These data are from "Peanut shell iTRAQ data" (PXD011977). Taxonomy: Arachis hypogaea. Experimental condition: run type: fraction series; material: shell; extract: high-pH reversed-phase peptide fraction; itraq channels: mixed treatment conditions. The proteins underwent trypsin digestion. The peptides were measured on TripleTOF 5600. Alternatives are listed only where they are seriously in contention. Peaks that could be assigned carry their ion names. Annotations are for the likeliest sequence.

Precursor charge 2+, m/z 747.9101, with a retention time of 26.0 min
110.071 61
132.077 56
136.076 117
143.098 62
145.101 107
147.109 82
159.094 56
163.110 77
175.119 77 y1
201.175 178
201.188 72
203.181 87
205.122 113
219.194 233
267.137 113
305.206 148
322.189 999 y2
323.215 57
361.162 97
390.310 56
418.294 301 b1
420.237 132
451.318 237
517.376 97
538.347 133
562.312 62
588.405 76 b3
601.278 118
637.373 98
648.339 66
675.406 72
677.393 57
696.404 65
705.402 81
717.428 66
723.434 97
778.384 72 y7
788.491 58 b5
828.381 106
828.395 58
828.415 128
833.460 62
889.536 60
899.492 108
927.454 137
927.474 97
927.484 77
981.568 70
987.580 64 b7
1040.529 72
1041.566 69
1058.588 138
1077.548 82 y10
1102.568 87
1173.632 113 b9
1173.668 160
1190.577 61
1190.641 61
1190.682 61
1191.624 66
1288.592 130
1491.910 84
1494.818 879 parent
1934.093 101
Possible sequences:
1) (itraq8)-LVAEAAQAN(deam)FR, 0.99
Mods: an iTRAQ 8-plex tag on the N-terminus and deamidation on N9
Chemical formula: C59[13C]7H107N18[15N]O20
Monoisotopic mass: 1493.8145 Da
Precursor error: -5.9 ppm
Bonds covered: 7 of 10
Protein: Nodulin-related protein 1 (Ahy_B03g062506, A0A444ZUV7)
Location: 24-34
Taxon: Arachis hypogaea